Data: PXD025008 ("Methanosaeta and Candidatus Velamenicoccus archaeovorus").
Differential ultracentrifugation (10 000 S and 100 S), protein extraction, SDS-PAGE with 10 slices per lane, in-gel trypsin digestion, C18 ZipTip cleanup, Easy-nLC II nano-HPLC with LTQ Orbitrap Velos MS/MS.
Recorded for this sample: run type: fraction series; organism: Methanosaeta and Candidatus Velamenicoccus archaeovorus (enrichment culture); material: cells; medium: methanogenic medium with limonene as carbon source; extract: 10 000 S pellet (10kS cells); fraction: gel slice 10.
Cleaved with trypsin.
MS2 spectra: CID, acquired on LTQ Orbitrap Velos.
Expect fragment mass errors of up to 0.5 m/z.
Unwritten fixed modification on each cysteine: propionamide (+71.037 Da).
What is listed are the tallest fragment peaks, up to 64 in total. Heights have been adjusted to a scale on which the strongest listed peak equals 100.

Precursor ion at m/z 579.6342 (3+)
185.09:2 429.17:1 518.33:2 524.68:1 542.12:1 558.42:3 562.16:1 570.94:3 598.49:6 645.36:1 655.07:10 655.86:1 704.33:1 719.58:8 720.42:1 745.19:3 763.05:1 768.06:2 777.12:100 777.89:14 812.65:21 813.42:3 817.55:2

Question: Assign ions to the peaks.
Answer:
ion	m/z
y7	645.36
y12++	598.49
y13++ +I	655.07
y14++ +E	719.58
y15++ +D	777.12
y15+++	518.33
y16++ +A	812.65
b2 +LA	185.09
b4 +DE	429.17

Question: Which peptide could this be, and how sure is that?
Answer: LADEIM(ox)AGFKGEGAAIK
Chance of being right: 0.99

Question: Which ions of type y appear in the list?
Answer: y7, y12, y13, y14, y15 and y16.

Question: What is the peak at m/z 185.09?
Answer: The peak at m/z 185.09 is the ion b2, which here means the first 2 residues (LA), charge 1+.

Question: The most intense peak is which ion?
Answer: The signal at m/z 777.12 corresponds to y15++, namely the last 15 residues (DEIMAGFKGEGAAIK), charge 2+.

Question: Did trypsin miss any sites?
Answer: Cleavage was missed after K10, for a total of 1.